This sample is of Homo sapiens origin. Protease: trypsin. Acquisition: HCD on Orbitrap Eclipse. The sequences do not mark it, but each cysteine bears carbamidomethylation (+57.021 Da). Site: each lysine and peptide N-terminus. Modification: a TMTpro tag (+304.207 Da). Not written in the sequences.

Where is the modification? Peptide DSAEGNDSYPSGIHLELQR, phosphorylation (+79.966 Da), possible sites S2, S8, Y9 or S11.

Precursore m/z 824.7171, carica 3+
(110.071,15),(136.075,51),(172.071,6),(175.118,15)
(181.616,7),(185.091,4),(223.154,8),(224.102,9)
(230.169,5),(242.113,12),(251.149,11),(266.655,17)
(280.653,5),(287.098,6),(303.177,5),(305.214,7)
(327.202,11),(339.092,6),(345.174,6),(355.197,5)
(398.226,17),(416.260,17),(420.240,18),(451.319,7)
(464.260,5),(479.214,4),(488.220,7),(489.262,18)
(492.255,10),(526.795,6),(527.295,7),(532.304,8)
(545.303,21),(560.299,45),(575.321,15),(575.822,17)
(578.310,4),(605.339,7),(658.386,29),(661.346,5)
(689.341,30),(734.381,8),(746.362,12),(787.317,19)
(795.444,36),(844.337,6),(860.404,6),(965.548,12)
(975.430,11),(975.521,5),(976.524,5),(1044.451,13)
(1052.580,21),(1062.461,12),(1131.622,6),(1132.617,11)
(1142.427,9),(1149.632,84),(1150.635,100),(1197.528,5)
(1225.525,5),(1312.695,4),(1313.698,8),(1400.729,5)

Checked against b4 at 787.317 and b5 at 844.337: S2 fits, no fit for S8. Ion(s) b4 at 787.317, b5 at 844.337 and y11 at 1312.695: match for S2, no match for Y9. The evidence from b4 at 787.317, y9 at 1052.580 and y10 at 1149.632 fits S2 and not S11. Site = S2; peptide = DS[+79.9663]AEGNDSYPSGIHLELQR.

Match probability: 99%
Peak assignments: 175.12 (y1); 303.18 (y2); 416.26 (y3); 545.30 (y4); 658.39 (y5); 795.44 (y6); 398.23 (y6++); 965.55 (y8); 1052.58 (y9); 526.80 (y9++); 1149.63 (y10); 575.32 (y10++); 1312.70 (y11); 420.24 (b1); 787.32 (b4); 844.34 (b5); 527.30 (y4-H2O); 1131.62 (y10-H2O); 1132.62 (y10-NH3); 489.26 (b2-H3PO4); 560.30 (b3-H3PO4); 689.34 (b4-H3PO4); 746.36 (b5-H3PO4); 860.40 (b6-H3PO4); 975.43 (b7-H3PO4); 1062.46 (b8-H3PO4); 1142.43 (b8-H2O); 1225.53 (b9-H3PO4); 172.07 (GN internal); 185.09 (PS internal); 223.15 (IH-CO internal); 224.10 (PSG-H2O internal); 242.11 (PSG internal); 251.15 (IH internal); 287.10 (GND internal); 355.20 (PSGI internal); 492.26 (PSGIH internal); 605.34 (PSGIHL internal); 110.07 (imm. H); 136.08 (imm. Y); 305.21 (tag ion); 575.82 (y10++ iso1); 1150.64 (y10 iso1)